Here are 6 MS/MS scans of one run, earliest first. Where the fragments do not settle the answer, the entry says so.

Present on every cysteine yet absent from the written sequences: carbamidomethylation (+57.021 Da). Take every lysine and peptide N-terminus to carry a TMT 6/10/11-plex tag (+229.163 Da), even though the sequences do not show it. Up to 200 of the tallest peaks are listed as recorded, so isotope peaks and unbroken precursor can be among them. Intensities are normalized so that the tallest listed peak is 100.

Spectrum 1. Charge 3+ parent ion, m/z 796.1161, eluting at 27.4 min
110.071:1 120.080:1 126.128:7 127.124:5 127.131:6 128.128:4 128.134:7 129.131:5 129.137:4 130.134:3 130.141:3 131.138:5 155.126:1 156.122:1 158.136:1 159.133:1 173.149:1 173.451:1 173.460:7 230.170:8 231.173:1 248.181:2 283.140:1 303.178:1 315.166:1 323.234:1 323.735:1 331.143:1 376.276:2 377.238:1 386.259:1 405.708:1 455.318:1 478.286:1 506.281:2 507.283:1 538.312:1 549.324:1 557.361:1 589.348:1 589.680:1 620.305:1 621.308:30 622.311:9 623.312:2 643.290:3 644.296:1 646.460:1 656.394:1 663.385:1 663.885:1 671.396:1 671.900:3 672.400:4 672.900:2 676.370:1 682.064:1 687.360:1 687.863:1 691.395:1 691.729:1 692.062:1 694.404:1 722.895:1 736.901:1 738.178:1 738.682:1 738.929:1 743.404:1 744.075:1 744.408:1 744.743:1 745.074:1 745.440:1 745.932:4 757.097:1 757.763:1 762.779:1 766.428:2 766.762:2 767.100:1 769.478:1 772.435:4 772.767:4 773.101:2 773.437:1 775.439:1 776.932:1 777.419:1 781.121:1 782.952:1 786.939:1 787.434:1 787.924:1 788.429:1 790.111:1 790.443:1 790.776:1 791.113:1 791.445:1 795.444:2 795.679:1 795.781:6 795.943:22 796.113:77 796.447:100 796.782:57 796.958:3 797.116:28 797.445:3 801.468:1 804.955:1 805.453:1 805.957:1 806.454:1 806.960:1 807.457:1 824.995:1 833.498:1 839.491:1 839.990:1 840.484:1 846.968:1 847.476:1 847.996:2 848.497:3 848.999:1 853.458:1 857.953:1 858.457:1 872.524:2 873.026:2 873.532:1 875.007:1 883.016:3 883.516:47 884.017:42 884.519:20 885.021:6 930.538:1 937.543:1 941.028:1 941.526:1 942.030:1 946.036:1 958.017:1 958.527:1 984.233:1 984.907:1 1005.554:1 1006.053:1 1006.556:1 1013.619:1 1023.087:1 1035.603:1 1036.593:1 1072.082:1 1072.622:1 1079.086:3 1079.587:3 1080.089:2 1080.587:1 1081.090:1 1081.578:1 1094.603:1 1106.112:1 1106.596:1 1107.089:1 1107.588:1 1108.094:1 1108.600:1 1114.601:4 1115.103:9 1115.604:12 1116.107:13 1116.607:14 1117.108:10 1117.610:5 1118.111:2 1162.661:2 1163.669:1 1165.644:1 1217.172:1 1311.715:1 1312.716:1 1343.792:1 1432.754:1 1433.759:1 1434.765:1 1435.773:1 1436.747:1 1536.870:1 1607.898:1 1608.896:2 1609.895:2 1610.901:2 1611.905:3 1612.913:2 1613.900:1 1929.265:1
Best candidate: FEDPKFEVIEKPQA, carrying a sodium ion in place of a proton (+21.982 Da) at an undetermined site
Chance of being right: 0.90
Runners-up: n/a
Precursor neutral mass: 2385.326 Da
Peaks accounted for:
- y3, 315.166
- y5, 801.468
- y7, 1013.619
- y9, 1311.715
- y11(2+), 883.516
- y11(3+), 589.348
- y12(2+), 941.028
- y13(2+), 1005.554
- b1, 377.238
- b2, 506.281
- b3, 621.308
- b5(2+), 538.312
- b7(2+), 687.360
- b8(2+), 736.901
- b10(2+), 857.953
- b11(2+), 1036.593
- y11-NH3(2+), 875.007
- a2, 478.286
- p-H2O(3+), 790.111
- p(3+), 796.113
- internal PK, 455.318
- imm. F, 120.080
- cleaved tag, 230.170
- reporter ion, 126.128
- reporter ion, 127.124
- reporter ion, 127.131
- reporter ion, 128.128
- reporter ion, 128.134
- reporter ion, 129.131
- reporter ion, 129.137
- reporter ion, 130.134
- reporter ion, 130.141
- reporter ion, 131.138
- cleaved tag+i, 231.173
- b2+i, 507.283
- y11(3+)+i, 589.680
- b3+i, 622.311
- b3+2i, 623.312
- b7(2+)+i, 687.863
- p-H2O(3+)+i, 790.443
- p-H2O(3+)+2i, 790.776
- p-H2O(3+)+3i, 791.113
- p(3+)+i, 796.447
- p(3+)+2i, 796.782
- p(3+)+3i, 797.116
- b10(2+)+i, 858.457
- y11(2+)+i, 884.017
- y11(2+)+2i, 884.519
- y11(2+)+3i, 885.021
- y12(2+)+i, 941.526
- y12(2+)+2i, 942.030
- y13(2+)+i, 1006.053
- y13(2+)+2i, 1006.556
- y9+i, 1312.716

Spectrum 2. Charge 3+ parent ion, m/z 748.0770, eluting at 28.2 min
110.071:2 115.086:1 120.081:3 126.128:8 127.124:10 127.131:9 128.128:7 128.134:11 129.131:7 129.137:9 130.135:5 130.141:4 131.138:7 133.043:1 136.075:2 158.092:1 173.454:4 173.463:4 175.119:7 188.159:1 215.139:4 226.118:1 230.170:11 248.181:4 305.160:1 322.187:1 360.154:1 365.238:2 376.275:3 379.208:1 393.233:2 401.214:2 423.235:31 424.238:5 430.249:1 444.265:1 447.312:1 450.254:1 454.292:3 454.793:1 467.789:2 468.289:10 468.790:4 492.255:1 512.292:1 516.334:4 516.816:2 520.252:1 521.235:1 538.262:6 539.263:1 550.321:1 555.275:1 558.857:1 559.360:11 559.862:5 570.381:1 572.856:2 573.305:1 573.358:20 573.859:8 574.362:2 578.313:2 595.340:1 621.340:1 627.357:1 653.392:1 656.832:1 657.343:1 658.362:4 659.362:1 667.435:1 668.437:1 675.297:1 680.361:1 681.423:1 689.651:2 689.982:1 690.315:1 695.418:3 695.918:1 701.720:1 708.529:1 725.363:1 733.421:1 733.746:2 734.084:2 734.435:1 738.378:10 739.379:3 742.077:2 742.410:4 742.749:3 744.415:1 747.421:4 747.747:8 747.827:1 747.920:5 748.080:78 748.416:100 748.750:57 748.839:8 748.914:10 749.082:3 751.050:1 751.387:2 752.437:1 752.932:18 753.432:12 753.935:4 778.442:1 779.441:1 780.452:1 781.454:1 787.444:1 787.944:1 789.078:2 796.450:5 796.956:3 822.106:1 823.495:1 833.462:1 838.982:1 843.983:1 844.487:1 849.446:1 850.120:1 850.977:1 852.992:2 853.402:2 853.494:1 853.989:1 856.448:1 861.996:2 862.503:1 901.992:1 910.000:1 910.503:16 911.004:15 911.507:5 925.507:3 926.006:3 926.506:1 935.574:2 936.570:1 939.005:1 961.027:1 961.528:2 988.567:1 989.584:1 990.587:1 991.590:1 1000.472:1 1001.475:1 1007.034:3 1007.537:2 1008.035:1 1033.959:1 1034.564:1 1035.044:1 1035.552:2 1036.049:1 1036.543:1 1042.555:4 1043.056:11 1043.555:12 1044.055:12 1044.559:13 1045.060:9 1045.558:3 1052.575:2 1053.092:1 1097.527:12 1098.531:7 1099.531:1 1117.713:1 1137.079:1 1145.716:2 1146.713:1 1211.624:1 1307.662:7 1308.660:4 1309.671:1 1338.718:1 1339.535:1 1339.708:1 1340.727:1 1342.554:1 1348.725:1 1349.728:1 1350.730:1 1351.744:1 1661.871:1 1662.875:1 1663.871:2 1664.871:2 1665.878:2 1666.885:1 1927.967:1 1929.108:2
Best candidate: YGQKPLPFDSLN(+0.98)TFR
Chance of being right: 0.90
Runners-up: n/a
Theoretical neutral mass: 2241.2199 Da
Precursor mass error: -4.8 ppm
Share of listed intensity explained: 70%
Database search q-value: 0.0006
Precursor neutral mass: 2241.209 Da
Peaks accounted for:
- y1, 175.119
- y2, 322.187
- y3, 423.235
- y4, 538.262
- y6, 738.378
- y7, 853.402
- y8, 1000.472
- y9, 1097.527
- y11, 1307.662
- y14(2+), 925.507
- b1, 393.233
- b2, 450.254
- b3, 578.313
- b4, 935.574
- b4(2+), 468.289
- b5(2+), 516.816
- b6, 1145.716
- b6(2+), 573.358
- b8(2+), 695.418
- b9(2+), 752.932
- b10(2+), 796.450
- b11(2+), 852.992
- b12(2+), 910.503
- b13(2+), 961.027
- b14(2+), 1034.564
- y1-NH3, 158.092
- y2-NH3, 305.160
- y4-H2O, 520.252
- y4-NH3, 521.235
- b9-NH3(2+), 744.415
- b10-H2O(2+), 787.444
- b11-H2O(2+), 843.983
- b12-NH3(2+), 901.992
- a1, 365.238
- a3, 550.321
- a6, 1117.713
- p-H2O(3+), 742.077
- p-NH3(3+), 742.410
- p(3+), 748.080
- internal PFD, 360.154
- internal PFDSLN(+0.98), 675.297
- imm. F, 120.081
- imm. Y, 136.075
- cleaved tag, 230.170
- reporter ion, 126.128
- reporter ion, 127.124
- reporter ion, 127.131
- reporter ion, 128.128
- reporter ion, 128.134
- reporter ion, 129.131
- reporter ion, 129.137
- reporter ion, 130.135
- reporter ion, 130.141
- reporter ion, 131.138
- y3+i, 424.238
- b4(2+)+i, 468.790
- y4+i, 539.263
- b6(2+)+i, 573.859
- b6(2+)+2i, 574.362
- b8(2+)+i, 695.918
- y6+i, 739.379
- p-NH3(3+)+i, 742.749
- p(3+)+i, 748.416
- p(3+)+2i, 748.750
- p(3+)+3i, 749.082
- b9(2+)+i, 753.432
- b9(2+)+2i, 753.935
- b10-H2O(2+)+i, 787.944
- b10(2+)+i, 796.956
- b11-H2O(2+)+i, 844.487
- b11(2+)+i, 853.494
- b11(2+)+2i, 853.989
- b12(2+)+i, 911.004
- b12(2+)+2i, 911.507
- y14(2+)+i, 926.006
- y14(2+)+2i, 926.506
- b4+i, 936.570
- y8+i, 1001.475
- y9+i, 1098.531
- y9+2i, 1099.531
- b6+i, 1146.713
- y11+i, 1308.660
- y11+2i, 1309.671

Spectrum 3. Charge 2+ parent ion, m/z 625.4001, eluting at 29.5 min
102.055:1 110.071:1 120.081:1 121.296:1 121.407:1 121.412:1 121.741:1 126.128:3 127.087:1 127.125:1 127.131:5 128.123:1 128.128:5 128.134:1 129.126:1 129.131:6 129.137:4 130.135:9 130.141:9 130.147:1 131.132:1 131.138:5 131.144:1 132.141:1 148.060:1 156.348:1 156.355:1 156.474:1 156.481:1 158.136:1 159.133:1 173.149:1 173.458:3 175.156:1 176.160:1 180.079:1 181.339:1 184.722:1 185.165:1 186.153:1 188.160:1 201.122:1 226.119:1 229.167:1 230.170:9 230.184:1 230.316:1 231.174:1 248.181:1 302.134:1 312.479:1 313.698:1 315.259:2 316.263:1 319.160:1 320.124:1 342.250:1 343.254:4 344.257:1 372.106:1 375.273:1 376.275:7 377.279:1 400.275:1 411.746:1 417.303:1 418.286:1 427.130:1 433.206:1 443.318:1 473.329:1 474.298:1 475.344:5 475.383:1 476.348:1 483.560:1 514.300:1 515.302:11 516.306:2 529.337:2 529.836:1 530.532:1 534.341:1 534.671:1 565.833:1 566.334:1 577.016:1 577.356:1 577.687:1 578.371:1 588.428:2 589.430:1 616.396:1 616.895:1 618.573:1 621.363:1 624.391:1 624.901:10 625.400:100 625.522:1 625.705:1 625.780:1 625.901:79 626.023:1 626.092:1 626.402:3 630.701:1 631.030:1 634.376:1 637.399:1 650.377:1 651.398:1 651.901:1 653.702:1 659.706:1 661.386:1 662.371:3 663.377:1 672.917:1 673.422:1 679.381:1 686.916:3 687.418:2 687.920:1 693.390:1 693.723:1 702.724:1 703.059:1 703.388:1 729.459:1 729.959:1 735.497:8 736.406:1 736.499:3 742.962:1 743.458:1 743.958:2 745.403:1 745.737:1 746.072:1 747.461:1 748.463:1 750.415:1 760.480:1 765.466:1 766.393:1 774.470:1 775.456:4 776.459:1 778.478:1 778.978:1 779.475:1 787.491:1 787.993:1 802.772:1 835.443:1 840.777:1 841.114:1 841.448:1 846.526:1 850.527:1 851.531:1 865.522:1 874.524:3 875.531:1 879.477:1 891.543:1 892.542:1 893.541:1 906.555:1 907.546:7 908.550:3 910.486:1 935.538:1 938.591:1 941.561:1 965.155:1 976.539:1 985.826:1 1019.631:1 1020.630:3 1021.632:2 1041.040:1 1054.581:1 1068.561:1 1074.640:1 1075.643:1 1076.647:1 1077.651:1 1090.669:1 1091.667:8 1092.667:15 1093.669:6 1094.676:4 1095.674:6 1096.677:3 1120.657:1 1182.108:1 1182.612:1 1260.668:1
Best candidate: IGDFLVK
Chance of being right: 0.99
Runners-up: n/a
Theoretical neutral mass: 1248.7848 Da
Precursor mass error: +0.7 ppm
Share of listed intensity explained: 54%
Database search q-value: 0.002
Precursor neutral mass: 1248.786 Da
Specificity: one end was not made by the enzyme
Peaks accounted for:
- y1, 376.275
- y2, 475.344
- y3, 588.428
- y4, 735.497
- y5, 850.527
- y6, 907.546
- b1, 343.254
- b2, 400.275
- b3, 515.302
- b4, 662.371
- b5, 775.456
- b6, 874.524
- a1, 315.259
- a4, 634.376
- a5, 747.461
- a6, 846.526
- p-H2O(2+), 616.396
- p(2+), 625.400
- internal GDF, 320.124
- internal GDFL, 433.206
- imm. F, 120.081
- cleaved tag, 230.170
- reporter ion, 126.128
- reporter ion, 127.125
- reporter ion, 127.131
- reporter ion, 128.123
- reporter ion, 128.128
- reporter ion, 128.134
- reporter ion, 129.126
- reporter ion, 129.131
- reporter ion, 129.137
- reporter ion, 130.135
- reporter ion, 130.141
- reporter ion, 130.147
- reporter ion, 131.132
- reporter ion, 131.138
- reporter ion, 131.144
- reporter ion+i, 132.141
- cleaved tag+i, 231.174
- a1+i, 316.263
- b1+i, 344.257
- y1+i, 377.279
- y2+i, 476.348
- b3+i, 516.306
- y3+i, 589.430
- p-H2O(2+)+i, 616.895
- b4+i, 663.377
- y4+i, 736.499
- a5+i, 748.463
- b5+i, 776.459
- y5+i, 851.531
- b6+i, 875.531
- y6+i, 908.550

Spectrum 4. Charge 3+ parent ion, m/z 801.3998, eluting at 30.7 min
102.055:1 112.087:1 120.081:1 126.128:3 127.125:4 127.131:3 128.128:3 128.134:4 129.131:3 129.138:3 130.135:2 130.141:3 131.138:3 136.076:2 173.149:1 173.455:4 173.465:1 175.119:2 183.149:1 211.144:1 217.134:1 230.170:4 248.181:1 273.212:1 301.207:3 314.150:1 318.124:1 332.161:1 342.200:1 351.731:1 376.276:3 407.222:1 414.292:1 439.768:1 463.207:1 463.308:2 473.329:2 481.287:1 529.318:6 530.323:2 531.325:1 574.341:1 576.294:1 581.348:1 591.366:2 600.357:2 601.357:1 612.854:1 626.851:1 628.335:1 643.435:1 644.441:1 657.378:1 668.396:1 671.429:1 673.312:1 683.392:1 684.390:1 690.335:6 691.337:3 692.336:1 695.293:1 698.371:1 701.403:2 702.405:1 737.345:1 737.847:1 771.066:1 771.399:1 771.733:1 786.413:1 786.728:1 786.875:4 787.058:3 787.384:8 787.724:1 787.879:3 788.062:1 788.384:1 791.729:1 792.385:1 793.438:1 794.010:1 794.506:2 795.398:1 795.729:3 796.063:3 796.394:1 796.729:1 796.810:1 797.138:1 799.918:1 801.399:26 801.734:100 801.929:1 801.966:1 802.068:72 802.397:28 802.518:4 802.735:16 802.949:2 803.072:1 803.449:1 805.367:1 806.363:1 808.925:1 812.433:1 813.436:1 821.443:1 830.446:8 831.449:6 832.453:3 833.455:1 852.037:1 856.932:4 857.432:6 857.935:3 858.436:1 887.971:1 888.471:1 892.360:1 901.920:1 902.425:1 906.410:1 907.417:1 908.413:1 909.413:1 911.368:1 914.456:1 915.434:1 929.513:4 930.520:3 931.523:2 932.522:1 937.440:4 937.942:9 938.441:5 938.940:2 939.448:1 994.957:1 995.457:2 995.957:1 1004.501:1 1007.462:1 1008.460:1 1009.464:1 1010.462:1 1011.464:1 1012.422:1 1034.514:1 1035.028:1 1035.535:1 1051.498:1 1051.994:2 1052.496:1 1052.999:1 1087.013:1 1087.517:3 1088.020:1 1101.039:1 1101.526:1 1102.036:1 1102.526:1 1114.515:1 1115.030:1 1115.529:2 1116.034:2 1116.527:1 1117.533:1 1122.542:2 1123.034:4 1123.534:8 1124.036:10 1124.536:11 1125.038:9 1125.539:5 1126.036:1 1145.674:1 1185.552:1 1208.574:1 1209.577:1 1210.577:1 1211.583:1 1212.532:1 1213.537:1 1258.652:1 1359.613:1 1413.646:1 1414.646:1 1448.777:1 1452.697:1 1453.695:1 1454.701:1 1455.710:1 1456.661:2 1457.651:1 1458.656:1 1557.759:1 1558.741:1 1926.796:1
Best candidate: unassigned
Precursor neutral mass: 2401.178 Da

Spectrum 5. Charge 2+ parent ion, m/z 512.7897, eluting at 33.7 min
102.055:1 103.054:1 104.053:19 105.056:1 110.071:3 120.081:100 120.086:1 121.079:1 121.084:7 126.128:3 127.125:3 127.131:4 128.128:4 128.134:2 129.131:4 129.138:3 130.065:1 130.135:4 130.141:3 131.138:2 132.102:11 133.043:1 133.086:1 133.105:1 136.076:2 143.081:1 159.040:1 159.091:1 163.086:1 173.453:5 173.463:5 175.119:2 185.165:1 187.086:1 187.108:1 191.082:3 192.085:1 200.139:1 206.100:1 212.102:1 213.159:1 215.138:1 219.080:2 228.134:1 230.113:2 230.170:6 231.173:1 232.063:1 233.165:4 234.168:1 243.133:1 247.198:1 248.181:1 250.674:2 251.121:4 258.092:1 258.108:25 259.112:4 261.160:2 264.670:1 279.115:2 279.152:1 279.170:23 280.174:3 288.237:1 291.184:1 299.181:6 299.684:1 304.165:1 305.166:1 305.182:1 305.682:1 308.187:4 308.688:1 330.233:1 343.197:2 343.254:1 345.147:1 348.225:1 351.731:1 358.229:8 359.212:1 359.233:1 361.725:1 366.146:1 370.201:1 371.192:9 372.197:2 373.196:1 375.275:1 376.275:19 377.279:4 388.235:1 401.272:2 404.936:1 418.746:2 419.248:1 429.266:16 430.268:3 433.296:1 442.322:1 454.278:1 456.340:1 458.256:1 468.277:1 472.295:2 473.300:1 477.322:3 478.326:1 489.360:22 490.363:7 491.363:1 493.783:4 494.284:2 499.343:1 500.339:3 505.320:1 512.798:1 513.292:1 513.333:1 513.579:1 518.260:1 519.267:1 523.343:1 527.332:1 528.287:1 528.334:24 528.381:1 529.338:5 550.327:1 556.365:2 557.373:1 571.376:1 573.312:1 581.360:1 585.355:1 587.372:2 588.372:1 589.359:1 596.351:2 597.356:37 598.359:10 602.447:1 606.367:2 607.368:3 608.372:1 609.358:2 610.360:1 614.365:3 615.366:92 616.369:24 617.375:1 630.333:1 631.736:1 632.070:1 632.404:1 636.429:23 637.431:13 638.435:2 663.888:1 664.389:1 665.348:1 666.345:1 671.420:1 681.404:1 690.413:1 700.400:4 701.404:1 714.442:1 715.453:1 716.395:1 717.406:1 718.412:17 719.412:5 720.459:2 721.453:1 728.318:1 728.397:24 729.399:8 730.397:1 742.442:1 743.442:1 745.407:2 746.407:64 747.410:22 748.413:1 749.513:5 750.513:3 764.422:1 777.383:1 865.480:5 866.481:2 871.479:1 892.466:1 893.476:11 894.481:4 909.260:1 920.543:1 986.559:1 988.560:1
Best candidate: QAVSMFL
Chance of being right: 0.98
Runners-up: n/a
Theoretical neutral mass: 1023.5626 Da
Precursor mass error: +2.2 ppm
Share of listed intensity explained: 68%
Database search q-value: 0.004
Precursor neutral mass: 1023.565 Da
Specificity: one end was not made by the enzyme
Peaks accounted for:
- y1, 132.102
- y2, 279.170
- b1, 358.229
- b2, 429.266
- b3, 528.334
- b4, 615.366
- b5, 746.407
- b6, 893.476
- y2-H2O, 261.160
- b4-H2O, 597.356
- b5-H2O, 728.397
- a1, 330.233
- a2, 401.272
- a3, 500.339
- a4, 587.372
- a5, 718.412
- a6, 865.480
- internal VS, 187.108
- internal SM, 219.080
- internal MF-CO, 251.121
- internal MF, 279.115
- internal SMF, 366.146
- imm. M, 104.053
- imm. F, 120.081
- cleaved tag, 230.170
- reporter ion, 126.128
- reporter ion, 127.125
- reporter ion, 127.131
- reporter ion, 128.128
- reporter ion, 128.134
- reporter ion, 129.131
- reporter ion, 129.138
- reporter ion, 130.135
- reporter ion, 130.141
- reporter ion, 131.138
- imm. M+i, 105.056
- imm. F+i, 121.084
- y1+i, 133.105
- cleaved tag+i, 231.173
- y2+i, 280.174
- b1+i, 359.233
- b2+i, 430.268
- b3+i, 529.338
- a4+i, 588.372
- b4-H2O+i, 598.359
- b4+i, 616.369
- b4+2i, 617.375
- a5+i, 719.412
- b5-H2O+i, 729.399
- b5-H2O+2i, 730.397
- b5+i, 747.410
- b5+2i, 748.413
- a6+i, 866.481
- b6+i, 894.481

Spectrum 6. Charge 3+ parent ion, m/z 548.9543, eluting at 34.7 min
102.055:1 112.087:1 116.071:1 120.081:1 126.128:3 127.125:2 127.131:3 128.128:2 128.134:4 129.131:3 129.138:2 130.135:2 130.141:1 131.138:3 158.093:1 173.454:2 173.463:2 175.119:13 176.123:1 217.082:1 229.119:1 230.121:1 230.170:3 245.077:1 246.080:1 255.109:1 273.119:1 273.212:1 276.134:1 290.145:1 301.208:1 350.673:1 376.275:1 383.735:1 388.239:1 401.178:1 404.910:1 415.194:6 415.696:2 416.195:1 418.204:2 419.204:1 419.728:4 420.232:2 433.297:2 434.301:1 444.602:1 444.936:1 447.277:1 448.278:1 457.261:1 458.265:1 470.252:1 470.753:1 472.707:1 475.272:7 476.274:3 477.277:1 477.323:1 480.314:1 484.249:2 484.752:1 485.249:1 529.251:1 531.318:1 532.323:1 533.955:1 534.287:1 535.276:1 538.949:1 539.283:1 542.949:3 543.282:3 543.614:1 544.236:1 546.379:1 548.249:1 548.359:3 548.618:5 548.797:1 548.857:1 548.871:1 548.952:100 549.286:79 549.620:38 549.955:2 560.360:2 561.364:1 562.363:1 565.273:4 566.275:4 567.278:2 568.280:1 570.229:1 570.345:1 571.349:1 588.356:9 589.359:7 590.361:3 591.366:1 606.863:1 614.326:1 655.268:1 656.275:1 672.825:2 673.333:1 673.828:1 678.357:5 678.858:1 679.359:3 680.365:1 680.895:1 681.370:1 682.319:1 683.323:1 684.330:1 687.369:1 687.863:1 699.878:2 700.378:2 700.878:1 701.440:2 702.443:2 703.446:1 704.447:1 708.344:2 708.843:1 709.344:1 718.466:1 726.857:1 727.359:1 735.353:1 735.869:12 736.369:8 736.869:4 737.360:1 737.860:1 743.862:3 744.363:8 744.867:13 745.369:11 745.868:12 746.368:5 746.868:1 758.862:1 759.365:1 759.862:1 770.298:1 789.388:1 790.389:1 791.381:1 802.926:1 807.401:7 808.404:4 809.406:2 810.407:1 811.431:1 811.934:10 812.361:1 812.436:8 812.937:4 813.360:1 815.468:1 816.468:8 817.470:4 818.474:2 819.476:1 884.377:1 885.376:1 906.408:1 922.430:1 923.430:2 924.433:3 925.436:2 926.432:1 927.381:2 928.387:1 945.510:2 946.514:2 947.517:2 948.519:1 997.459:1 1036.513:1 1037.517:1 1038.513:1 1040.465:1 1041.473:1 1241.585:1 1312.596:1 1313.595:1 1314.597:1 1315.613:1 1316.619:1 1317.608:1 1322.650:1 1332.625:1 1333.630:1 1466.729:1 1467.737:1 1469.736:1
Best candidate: ASSIIDELFQDR and a sodium ion in place of a proton (+21.982 Da), position not fixed by the fragments
Chance of being right: 0.90
Runners-up: n/a
Precursor neutral mass: 1643.841 Da
Peaks accounted for:
- y1, 175.119
- y2, 290.145
- y3, 418.204
- y4, 565.273
- y5, 678.357
- y6(2+), 415.194
- y7(2+), 472.707
- y8(2+), 529.251
- y11(2+), 672.825
- b1, 301.208
- b2, 388.239
- b3, 475.272
- b4, 588.356
- b5, 701.440
- b6, 816.468
- y1-NH3, 158.093
- y2-NH3, 273.119
- y3-NH3, 401.178
- y6-NH3, 812.361
- y7-NH3, 927.381
- y8-NH3, 1040.465
- b3-H2O, 457.261
- b4-H2O, 570.345
- a1, 273.212
- a3, 447.277
- a4, 560.360
- p-H2O(3+), 542.949
- p(3+), 548.952
- imm. R-NH3, 112.087
- imm. F, 120.081
- cleaved tag, 230.170
- reporter ion, 126.128
- reporter ion, 127.125
- reporter ion, 127.131
- reporter ion, 128.128
- reporter ion, 128.134
- reporter ion, 129.131
- reporter ion, 129.138
- reporter ion, 130.135
- reporter ion, 130.141
- reporter ion, 131.138
- y1+i, 176.123
- y6(2+)+i, 415.696
- y6(2+)+2i, 416.195
- y3+i, 419.204
- a3+i, 448.278
- b3-H2O+i, 458.265
- b3+i, 476.274
- b3+2i, 477.277
- p-H2O(3+)+i, 543.282
- p-H2O(3+)+2i, 543.614
- p(3+)+i, 549.286
- p(3+)+2i, 549.620
- p(3+)+3i, 549.955
- a4+i, 561.364
- a4+2i, 562.363
- b4-H2O+i, 571.349
- b4+i, 589.359
- b4+2i, 590.361
- b4+3i, 591.366
- y11(2+)+i, 673.333
- y5+i, 679.359
- y5+2i, 680.365
- y5+3i, 681.370
- b5+i, 702.443
- b5+2i, 703.446
- b5+3i, 704.447
- y6-NH3+i, 813.360
- b6+i, 817.470
- b6+2i, 818.474
- b6+3i, 819.476
- y7-NH3+i, 928.387
- y8-NH3+i, 1041.473

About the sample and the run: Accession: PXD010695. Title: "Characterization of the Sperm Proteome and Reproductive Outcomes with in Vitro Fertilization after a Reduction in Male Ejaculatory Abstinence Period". Derived from Homo sapiens. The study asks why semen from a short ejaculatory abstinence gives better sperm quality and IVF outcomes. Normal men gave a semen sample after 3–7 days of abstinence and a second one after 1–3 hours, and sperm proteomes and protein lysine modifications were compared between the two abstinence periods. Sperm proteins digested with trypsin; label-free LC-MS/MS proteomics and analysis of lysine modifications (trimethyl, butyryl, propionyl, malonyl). Conditions of this sample: material: sperm from semen; clinical group: normal. Digest: trypsin. Spectra were recorded on Orbitrap Fusion using HCD fragmentation.